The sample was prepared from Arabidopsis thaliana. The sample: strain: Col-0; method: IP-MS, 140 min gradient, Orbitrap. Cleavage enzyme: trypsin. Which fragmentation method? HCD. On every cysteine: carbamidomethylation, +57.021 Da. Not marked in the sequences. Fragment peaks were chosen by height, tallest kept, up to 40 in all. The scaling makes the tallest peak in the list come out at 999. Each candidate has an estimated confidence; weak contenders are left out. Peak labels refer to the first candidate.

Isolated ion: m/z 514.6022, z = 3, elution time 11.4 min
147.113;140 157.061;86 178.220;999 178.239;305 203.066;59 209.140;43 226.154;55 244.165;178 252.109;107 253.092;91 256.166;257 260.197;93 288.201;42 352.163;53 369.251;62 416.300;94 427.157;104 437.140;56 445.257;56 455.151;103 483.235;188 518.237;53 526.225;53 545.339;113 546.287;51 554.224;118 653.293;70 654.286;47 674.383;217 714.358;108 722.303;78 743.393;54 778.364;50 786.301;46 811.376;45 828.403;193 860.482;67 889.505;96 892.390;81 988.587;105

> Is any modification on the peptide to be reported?
Modifications to report: none.

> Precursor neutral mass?
The expression (m/z − 1.00728) × 3 evaluates to 1540.785 Da.

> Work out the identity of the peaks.
147.11 y1+ +K | 416.30 y3+ +LR | 545.34 y4+ +E | 674.38 y5+ +E | 889.51 y7+ +SK | 445.26 y7++ | 988.59 y8+ +V | 203.07 b2+ +SD | 455.15 b4+ +DH | 554.22 b5+ +V | 653.29 b6+ +V | 437.14 b4-H2O+ | 722.30 b7-H2O+ | 427.16 a4+ | 526.23 a5+ | 352.16 internal-DHV

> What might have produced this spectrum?
SDDHVVSKEELRK
Certainty: confident, 99%

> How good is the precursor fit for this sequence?
Since the calculated m/z is 514.6021, the error works out to +0.2 ppm.